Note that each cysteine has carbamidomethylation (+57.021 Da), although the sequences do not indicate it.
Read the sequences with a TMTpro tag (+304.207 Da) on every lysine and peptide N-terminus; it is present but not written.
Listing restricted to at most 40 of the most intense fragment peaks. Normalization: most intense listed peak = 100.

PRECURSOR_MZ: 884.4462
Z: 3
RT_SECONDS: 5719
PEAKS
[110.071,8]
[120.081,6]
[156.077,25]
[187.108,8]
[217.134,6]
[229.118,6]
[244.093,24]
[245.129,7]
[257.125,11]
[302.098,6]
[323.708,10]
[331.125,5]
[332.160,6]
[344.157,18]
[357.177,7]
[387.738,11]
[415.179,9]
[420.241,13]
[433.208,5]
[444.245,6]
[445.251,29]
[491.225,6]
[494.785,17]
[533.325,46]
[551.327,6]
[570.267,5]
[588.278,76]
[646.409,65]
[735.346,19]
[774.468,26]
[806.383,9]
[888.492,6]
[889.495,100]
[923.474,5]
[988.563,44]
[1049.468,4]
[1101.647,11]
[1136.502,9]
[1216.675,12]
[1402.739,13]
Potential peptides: {"DILQDVLDADLSNEAFPFSTH": "99%"}
Elemental formula: C112[13C]7H180N26[15N]2O40
Precursor error: +3.0 ppm
Matched intensity: 86%
Cleavages seen: 18 of 20
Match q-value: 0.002
Protein: Sarcosine dehydrogenase, mitochondrial (Sardh, Q99LB7)
Protein positions: 693-713
Termini: one end was not made by the enzyme
Order not shown by the fragments: A9-D10, N13-E14
Explained peaks:
110.07  immonium H
120.08  immonium F
156.08  y1
217.13  internal FP-CO
229.12  internal LD
244.09  internal QD
245.13  internal FP
257.13  y2
302.10  internal DAD
331.13  internal SNE
332.16  internal PFS
344.16  y3
357.18  internal LQD
415.18  internal LDAD
420.24  b1
433.21  internal PFST
491.23  y4
533.33  b2
570.27  y5-H2O
588.28  y5
646.41  b3
735.35  y6
774.47  b4
806.38  y7
889.50  b5
988.56  b6
1049.47  y9
1101.65  b7
1136.50  y10
1216.68  b8
1402.74  b10

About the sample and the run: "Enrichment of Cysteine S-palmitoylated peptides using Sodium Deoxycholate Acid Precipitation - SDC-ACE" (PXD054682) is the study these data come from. The study's record names Acyrthosiphon pisum and Mus musculus. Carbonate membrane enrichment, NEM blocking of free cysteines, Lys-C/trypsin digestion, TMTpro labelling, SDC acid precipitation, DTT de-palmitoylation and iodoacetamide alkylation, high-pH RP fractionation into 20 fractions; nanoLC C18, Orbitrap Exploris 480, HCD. Sample details: material: tissue membrane protein fraction (pooled TMT mix of six tissues); tmt channels: kidney, heart, brain, liver, brown adipose tissue, white adipose tissue (2 replicates each), tissue mixture; extract: SDC-ACE enriched de-palmitoylated peptides; method: TMTpro labelling, high pH RP fractionation, Orbitrap Exploris 480, HCD; fraction: high pH fraction 05. enzyme=trypsin. Fragmentation type: HCD.